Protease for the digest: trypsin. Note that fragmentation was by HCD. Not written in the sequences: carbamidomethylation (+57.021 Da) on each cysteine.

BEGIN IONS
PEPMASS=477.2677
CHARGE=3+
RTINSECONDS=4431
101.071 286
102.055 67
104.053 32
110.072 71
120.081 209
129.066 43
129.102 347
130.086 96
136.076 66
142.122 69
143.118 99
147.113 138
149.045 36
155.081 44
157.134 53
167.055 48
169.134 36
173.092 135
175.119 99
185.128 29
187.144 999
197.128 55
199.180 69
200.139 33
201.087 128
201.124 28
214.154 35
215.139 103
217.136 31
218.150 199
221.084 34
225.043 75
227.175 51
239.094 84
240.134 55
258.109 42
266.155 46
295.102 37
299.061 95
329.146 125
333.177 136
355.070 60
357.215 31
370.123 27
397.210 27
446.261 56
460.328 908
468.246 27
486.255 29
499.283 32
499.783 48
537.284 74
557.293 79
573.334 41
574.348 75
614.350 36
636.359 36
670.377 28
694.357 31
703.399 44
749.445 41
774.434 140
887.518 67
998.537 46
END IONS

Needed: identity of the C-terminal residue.
K = lysine.

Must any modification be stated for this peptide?
Yes, specifically deamidation on N11.

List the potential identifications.
1. TIAEQLAEKIN(deam)AK | 0.99

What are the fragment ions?
y1 at 147.113 | y2 at 218.150 | y3 at 333.177 | y4 at 446.261 | y6 at 703.399 | y7 at 774.434 | y8 at 887.518 | b2 at 215.139 | y1-H2O at 129.102 | y1-NH3 at 130.086 | y2-H2O at 200.139 | y2-NH3 at 201.124 | y9-H2O++ at 499.283 | y9-NH3++ at 499.783 | b2-H2O at 197.128 | b4-H2O at 397.210 | a2 at 187.144 | internal-AEQ at 329.146 | internal-KIN(deam) at 357.215 | internal-EKIN(deam) at 486.255 | immonium Q at 101.071 | immonium E at 102.055

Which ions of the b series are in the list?
b2.